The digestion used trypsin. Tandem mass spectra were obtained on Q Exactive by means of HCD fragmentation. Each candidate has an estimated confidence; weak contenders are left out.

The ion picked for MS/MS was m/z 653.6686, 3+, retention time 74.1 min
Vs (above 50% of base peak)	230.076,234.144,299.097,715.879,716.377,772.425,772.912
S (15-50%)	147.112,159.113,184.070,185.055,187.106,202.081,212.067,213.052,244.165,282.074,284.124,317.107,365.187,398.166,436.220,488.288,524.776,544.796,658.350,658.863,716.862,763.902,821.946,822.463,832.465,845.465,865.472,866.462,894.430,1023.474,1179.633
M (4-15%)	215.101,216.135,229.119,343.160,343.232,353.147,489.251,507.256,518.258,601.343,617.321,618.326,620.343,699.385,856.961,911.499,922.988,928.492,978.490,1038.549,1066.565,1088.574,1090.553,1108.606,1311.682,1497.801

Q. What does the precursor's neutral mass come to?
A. Taking the proton mass 1.00728 off the m/z and then multiplying by 3 gives 1957.984 Da.

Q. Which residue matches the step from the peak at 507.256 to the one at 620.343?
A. Delta = 113.087; match: leucine or isoleucine (L/I) (residue mass 113.084).

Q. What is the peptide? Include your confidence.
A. NDSVLDNLSRPQLAAMSK
Confidence: near certain

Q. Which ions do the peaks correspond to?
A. y1 at 147.112; int. SV-CO at 159.113; int. SV at 187.106; a2 at 202.081; b2-H2O at 212.067; b2-NH3 at 213.052; y2-H2O at 216.135; int. LD at 229.119; b2 at 230.076; y2 at 234.144; b3-H2O at 299.097; b3 at 317.107; int. LDN at 343.160; y3 at 365.187; b4-H2O at 398.166; y4 at 436.220; y5-H2O at 489.251; y5 at 507.256; y10²⁺ at 544.796; y11²⁺ at 601.343; y6 at 620.343; y12²⁺ at 658.350; y13²⁺ at 715.879; y13²⁺ 13C at 716.377; y14-NH3²⁺ at 763.902; y14²⁺ at 772.425; y15²⁺ at 821.946; y8 at 845.465; y16-NH3²⁺ at 856.961; y16²⁺ at 865.472; y17²⁺ at 922.988; y10 at 1088.574

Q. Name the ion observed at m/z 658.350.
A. The annotation at m/z 658.350 is y12²⁺, which stands for the last 12 residues (NLSRPQLAAMSK), charge 2+.

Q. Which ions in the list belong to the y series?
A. y1, y2, y3, y4, y5, y6, y8, y10, y11, y12, y13, y14, y15, y16 and y17.